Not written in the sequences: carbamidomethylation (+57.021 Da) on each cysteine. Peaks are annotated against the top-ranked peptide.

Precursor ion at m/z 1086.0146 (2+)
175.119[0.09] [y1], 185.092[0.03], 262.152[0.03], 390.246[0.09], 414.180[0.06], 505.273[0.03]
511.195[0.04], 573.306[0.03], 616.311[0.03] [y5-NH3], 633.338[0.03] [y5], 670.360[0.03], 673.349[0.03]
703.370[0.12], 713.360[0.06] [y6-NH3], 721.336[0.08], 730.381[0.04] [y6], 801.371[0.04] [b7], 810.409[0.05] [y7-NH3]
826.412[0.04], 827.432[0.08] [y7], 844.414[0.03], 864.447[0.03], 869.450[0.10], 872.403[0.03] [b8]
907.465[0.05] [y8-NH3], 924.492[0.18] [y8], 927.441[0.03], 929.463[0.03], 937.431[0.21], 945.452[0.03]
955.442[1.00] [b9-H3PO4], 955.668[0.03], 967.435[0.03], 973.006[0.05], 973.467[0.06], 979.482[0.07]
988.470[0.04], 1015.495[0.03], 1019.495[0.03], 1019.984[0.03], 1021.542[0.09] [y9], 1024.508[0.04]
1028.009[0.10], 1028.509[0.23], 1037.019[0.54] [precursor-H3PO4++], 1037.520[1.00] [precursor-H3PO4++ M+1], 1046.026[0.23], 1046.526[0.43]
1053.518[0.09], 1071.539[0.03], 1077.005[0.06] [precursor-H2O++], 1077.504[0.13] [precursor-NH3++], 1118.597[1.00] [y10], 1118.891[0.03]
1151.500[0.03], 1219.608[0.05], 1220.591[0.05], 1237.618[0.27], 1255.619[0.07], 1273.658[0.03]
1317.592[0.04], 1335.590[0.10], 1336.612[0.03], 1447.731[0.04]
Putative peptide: ECGLGQRAT[Phospho]PPPPPPPTYR
Conf.: very high
Modifications: phosphorylation on T9 | Chemical formula: C92H144N27O30PS | Precursor error: +5.3 ppm | Taxon: Mus musculus | Observed mass: 2170.015 Da

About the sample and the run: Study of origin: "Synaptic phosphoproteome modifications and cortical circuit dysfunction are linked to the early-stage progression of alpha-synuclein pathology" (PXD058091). The sample was sourced from Mus musculus. Mice were injected in the cortex or striatum with mouse alpha-synuclein preformed fibrils (PFFs) or monomeric alpha-synuclein as control to model early synucleinopathy. Phosphoproteomics of sensorimotor cortex homogenates 3 months post-injection compares PFF- versus monomer-injected animals for each injection site. The sample: strain: C57; material: sensorimotor cortex homogenate; treatment: alpha-synuclein preformed fibrils; time: 3 months post-injection; extract: phosphopeptide enrichment (PolyMAC). Protein digestion was performed with trypsin. Fragmentation was carried out by HCD, with Orbitrap Fusion Lumos as the instrument.